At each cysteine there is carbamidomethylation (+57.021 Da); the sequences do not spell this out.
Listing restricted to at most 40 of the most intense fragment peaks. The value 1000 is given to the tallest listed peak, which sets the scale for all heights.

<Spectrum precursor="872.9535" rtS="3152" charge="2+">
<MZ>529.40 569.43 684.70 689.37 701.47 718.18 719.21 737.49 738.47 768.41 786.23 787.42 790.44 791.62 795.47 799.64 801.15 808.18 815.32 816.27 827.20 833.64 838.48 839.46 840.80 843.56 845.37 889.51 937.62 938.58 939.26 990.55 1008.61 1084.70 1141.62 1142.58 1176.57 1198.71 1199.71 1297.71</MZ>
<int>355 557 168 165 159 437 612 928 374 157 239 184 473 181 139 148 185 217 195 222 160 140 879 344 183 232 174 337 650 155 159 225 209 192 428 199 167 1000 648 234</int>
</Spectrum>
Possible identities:
  FGTAAVGGFVTPAPEAPR (confidence 99%)
Molecular formula: C80H121N21O23
Share of listed intensity explained: 68%
Order taken from the database: G2-A5, P12-A13, P14-R18
Interpreted peaks:
ion	m/z
b6-H2O	529.40
y5	569.43
y7	737.49
y7 iso1	738.47
b9-H2O	790.44
b9-H2O iso1	791.62
y17^2+	799.64
y8	838.48
y8 iso1	839.46
b10-H2O	889.51
y9	937.62
y9 iso1	938.58
b11-H2O	990.55
b11	1008.61
y10	1084.70
y11	1141.62
y11 iso1	1142.58
b13	1176.57
y12	1198.71
y12 iso1	1199.71
y13	1297.71

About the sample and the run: The sample under study is from Trypanosoma cruzi Dm28c. Sample details: strain: Dm28c; treatment: pull-down bait TceIF4AIII. Protein digestion was performed with trypsin. The instrument was LTQ Orbitrap XL ETD. Low-resolution MS/MS; allow 0.5 m/z on fragment masses.